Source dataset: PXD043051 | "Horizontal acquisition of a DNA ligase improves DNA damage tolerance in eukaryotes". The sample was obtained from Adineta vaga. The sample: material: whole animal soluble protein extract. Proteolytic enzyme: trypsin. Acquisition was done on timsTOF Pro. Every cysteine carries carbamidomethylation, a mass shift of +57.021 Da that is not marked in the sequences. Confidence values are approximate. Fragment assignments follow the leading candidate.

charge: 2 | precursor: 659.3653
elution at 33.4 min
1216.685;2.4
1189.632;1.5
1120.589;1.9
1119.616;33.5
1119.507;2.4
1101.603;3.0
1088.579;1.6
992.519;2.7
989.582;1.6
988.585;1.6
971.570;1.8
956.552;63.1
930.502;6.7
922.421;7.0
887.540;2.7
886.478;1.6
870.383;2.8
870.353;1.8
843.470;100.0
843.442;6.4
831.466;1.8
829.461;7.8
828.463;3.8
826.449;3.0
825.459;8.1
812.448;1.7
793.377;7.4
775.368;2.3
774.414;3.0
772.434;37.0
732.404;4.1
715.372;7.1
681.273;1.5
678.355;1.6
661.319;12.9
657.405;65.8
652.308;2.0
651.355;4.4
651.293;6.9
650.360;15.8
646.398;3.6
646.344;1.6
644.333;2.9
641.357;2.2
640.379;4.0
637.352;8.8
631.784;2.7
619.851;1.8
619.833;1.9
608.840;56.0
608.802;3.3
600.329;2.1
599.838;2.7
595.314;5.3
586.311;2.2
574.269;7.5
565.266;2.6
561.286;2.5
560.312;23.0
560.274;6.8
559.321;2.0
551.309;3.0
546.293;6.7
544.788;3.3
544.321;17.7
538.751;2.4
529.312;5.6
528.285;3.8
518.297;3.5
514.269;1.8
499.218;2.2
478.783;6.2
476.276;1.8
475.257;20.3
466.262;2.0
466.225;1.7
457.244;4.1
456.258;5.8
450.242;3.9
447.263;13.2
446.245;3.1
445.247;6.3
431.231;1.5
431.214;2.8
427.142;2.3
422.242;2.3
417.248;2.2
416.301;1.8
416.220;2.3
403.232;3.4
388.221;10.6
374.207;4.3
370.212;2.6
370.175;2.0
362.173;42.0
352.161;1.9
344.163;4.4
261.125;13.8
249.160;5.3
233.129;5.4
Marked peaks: {"y8": 843.47, "y6": 657.41, "y9": 956.55, "y11++": 608.84, "b3": 362.17, "y7": 772.43, "y10": 1119.62, "y10++": 560.31, "b4": 475.26, "y5": 544.32, "parent-H2O++": 650.36, "internal PY": 261.13, "a4": 447.26, "b6": 661.32, "y4": 388.22, "y8-H2O": 825.46, "internal PYIAD": 560.27, "b5": 546.29, "b8": 930.50, "internal PYIA": 445.25, "y9++": 478.78, "internal ADLR": 456.26, "internal PY-CO": 233.13, "b3-H2O": 344.16, "internal PYI": 374.21, "b4-H2O": 457.24, "y6-NH3": 640.38, "b5-H2O": 528.29, "a5": 518.30, "y10-H2O": 1101.60, "b7": 774.41, "y10-H2O++": 551.31, "y8-NH3": 826.45, "y11-H2O++": 599.84, "y4-H2O": 370.21, "y11": 1216.69, "y8++": 422.24, "b11++": 586.31, "y11-NH3++": 600.33}
Call: TPYIADLRPSGK
Confidence in the match: 0.99
Other contenders: -
Mods: none
Formula: C59H96N16O18
Theoretical neutral mass: 1316.7089 Da
Precursor error: +5.5 ppm
Matched intensity: 77%
Backbone bonds with an ion: 9 of 11
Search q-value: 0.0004